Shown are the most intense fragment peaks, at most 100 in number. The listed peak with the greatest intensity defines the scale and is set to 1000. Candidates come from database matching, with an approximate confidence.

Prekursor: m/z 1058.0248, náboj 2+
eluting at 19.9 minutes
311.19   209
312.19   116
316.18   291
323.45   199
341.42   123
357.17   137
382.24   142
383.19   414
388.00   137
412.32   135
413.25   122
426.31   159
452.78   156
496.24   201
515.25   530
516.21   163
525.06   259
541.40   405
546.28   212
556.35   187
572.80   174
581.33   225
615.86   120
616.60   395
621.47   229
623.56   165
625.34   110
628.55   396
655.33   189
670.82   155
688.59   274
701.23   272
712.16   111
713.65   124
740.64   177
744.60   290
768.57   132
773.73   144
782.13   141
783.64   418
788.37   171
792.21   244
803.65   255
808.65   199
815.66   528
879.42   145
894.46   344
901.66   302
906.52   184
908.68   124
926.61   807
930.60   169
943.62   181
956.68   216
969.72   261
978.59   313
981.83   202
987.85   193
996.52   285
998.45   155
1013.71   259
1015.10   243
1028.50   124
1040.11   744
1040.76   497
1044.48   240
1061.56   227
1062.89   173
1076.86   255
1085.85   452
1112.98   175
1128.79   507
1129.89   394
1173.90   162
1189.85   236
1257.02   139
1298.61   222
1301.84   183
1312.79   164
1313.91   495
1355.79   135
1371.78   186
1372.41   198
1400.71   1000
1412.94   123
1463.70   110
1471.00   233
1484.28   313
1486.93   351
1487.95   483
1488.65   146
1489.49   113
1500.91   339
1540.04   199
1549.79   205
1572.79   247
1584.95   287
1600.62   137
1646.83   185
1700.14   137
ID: AAQQAASSSGQGQQAQTPTGIK, very strong
PTMs: none
Matched intensity: 22%
Bond coverage: 9 of 21
Protein: Casein kinase I isoform alpha (Csnk1a1, H7BXB1)
Residues whose order the peaks leave open: A1-A6, G10-Q11, G12-Q13, T17-K22
Interpreted peaks:
- 616.60: y6+
- 744.60: y7+
- 815.66: y8+
- 943.62: y9+
- 1128.79: y11+
- 1313.91: y13+
- 1400.71: y14+
- 701.23: y14++
- 1487.95: y15+
- 541.40: b6+
- 628.55: b7+
- 1371.78: b15+
- 1129.89: y11+ isotope

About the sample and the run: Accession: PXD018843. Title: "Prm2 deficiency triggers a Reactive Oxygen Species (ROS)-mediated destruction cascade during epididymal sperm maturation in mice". Organism of origin: Mus musculus. Proteolytic enzyme: trypsin. The mass spectrometer used was LTQ Orbitrap Elite, with CID as the fragmentation method. Fragment m/z values are accurate only to about 0.5.